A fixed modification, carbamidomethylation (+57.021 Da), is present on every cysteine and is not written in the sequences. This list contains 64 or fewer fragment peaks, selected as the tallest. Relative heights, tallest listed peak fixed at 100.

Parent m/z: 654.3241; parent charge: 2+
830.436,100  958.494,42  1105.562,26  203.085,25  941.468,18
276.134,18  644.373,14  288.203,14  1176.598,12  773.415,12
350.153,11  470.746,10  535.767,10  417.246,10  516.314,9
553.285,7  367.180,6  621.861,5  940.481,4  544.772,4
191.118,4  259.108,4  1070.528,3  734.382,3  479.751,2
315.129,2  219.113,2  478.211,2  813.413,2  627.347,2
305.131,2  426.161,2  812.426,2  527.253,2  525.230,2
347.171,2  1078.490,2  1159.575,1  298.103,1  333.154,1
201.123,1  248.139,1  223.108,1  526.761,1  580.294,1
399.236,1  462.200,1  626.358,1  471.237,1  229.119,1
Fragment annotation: y2 +LR (288.20); y3 +E (417.25); y4 +V (516.31); y5 +Q (644.37); y6 +E (773.42); y7 +G (830.44); y8 +Q (958.49); y8^2 (479.75); y9 +F (1105.56); y9^2 (553.29); y10 +A (1176.60); b2 +MA (203.09); b3 +F (350.15); b4 +Q (478.21); y3-H2O (399.24); y5-H2O (626.36); y5-NH3 (627.35); y7-H2O (812.43); y7-NH3 (813.41); y8-H2O (940.48); y8-NH3 (941.47); y8-H2O^2 (470.75); y8-NH3^2 (471.24); y9-NH3^2 (544.77); y10-NH3 (1159.58); y10-NH3^2 (580.29); internal AF-CO (191.12); internal VE-CO (201.12); internal AF (219.11); internal VE (229.12); internal FQ-CO (248.14); internal FQ (276.13); internal QGE (315.13); internal FQG (333.15); internal AFQ (347.17); internal FQGE (462.20)
Proposed peptides:
* MAFQGEQVELR (very high, 99%)
Formula: C56H90N16O18S | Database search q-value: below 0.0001 | From protein: Putative metal transporter protein (CTHT_0070510, G0SHM0) | Position in protein: 276-286 | Neutral mass: 1306.634 Da | Residues the ladder does not order: L10-R11

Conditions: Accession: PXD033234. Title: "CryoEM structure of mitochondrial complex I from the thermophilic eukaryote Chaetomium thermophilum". The sample material stems from Thermochaetoides thermophila. Sample conditions: material: purified mitochondrial complex I. The protein sample was treated with trypsin for digestion. Note that the data were acquired on Orbitrap Fusion Lumos with HCD fragmentation.